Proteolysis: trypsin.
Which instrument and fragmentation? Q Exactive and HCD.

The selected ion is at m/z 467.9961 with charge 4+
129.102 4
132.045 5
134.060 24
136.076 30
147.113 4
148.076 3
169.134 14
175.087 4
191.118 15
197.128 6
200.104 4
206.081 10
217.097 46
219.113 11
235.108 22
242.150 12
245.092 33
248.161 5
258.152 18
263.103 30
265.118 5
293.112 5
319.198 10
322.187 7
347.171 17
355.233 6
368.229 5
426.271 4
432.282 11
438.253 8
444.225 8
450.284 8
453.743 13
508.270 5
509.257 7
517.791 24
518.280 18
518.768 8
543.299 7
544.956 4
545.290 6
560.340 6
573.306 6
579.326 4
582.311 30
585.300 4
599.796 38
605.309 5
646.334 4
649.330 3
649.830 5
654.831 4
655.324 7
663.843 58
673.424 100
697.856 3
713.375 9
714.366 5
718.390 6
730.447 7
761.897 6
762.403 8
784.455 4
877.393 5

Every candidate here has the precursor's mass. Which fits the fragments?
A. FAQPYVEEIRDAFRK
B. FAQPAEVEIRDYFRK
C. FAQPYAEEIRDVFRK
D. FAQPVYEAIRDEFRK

D.

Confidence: high, 99%
Ions assigned: y10++ 663.84, y9++ 582.31, Y immonium 136.08, y8++ 517.79, b3+ 347.17, a2+ 191.12, b2+ 219.11, y11++ 713.38, b4+ 444.23, y12++ iso1 762.40, y3+ 450.28, y10-NH3++ 655.32, b5+ 543.30, y12++ 761.90, y9-H2O++ 573.31, y12+++ 508.27, y4+ 579.33, y1-H2O+ 129.10, y10-H2O++ 654.83, y1+ 147.11